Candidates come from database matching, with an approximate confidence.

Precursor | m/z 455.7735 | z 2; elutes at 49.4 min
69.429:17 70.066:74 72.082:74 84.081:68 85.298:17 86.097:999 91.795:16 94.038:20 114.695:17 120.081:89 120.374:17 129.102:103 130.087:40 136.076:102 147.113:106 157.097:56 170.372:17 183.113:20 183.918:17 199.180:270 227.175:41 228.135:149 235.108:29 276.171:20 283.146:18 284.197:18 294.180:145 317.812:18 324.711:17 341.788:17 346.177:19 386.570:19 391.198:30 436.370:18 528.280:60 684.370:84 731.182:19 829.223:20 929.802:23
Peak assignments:
ion	m/z
y1	147.113
y2	294.180
y4	528.280
y6	684.370
b2	227.175
b3	284.197
y1-H2O	129.102
y1-NH3	130.087
y2-H2O	276.171
a2	199.180
internal GV	157.097
internal GVA	228.135
internal AY	235.108
internal GVAY	391.198
imm(V)	72.082
imm(K-NH3)	84.081
imm(L/I)	86.097
imm(F)	120.081
imm(Y)	136.076
Assignment: LLGVAYFK - 98%
Molecular formula: C46H71N9O10; Precursor mass error: +0.1 ppm; Intensity explained: 86%; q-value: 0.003; Stretches of unproven order: A5-Y6

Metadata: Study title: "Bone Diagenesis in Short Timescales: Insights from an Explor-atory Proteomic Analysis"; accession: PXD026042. The material is from Rattus rattus. Experimental condition: material: limb bone; extract: acid-insoluble guanidine hydrochloride extract. The proteins underwent trypsin digestion. Run on Q Exactive HF.